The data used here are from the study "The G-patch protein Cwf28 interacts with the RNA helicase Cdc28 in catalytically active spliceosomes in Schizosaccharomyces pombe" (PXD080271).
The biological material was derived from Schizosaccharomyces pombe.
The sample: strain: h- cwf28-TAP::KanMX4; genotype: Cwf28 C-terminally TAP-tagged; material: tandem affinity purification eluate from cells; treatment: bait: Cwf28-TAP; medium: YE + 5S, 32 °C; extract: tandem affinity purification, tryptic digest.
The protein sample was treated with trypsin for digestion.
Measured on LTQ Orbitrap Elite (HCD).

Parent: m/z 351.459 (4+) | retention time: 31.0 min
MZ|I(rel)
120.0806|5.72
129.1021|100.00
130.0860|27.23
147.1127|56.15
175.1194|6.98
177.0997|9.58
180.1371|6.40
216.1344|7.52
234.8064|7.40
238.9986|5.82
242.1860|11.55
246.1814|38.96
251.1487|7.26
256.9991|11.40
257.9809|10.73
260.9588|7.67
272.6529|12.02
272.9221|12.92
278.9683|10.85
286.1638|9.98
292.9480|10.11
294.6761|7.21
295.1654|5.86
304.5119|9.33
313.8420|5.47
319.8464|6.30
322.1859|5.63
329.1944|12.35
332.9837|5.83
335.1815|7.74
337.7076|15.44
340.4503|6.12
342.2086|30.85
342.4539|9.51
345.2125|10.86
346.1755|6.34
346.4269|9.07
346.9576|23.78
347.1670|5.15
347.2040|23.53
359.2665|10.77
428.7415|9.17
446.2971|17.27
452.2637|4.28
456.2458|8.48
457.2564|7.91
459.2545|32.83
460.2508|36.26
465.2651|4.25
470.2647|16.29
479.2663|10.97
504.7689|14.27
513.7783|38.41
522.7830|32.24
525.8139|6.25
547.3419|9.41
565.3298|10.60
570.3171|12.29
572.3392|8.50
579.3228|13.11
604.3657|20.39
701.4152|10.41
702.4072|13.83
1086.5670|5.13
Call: SKHVIHPGTSLVK
How sure: toss-up, 50%
Close rivals: SKHVIHPGTSIVK [toss-up, 50%]
Precursor neutral mass: 1401.807 Da
Identified fragments (best match): 129.1021 y1-18; 130.0860 y1-17; 147.1127 y1; 177.0997 b3^2+; 180.1371 y3^2+; 216.1344 b2; 234.8064 b6^3+; 246.1814 y2; 251.1487 int(IH); 286.1638 b8^3+; 319.8464 b9^3+; 335.1815 b3-18; 342.2086 y7-18^2+; 346.9576 prec-18^4+; 347.2040 prec-17^4+; 359.2665 y3; 428.7415 b8^2+; 446.2971 y4; 452.2637 b4; 456.2458 int(PGTSL); 470.2647 b9-18^2+; 479.2663 b9^2+; 513.7783 b10-18^2+; 522.7830 b10^2+; 525.8139 y10^2+; 547.3419 y5; 570.3171 b11-18^2+; 579.3228 b11^2+; 604.3657 y6; 701.4152 y7; 702.4072 b6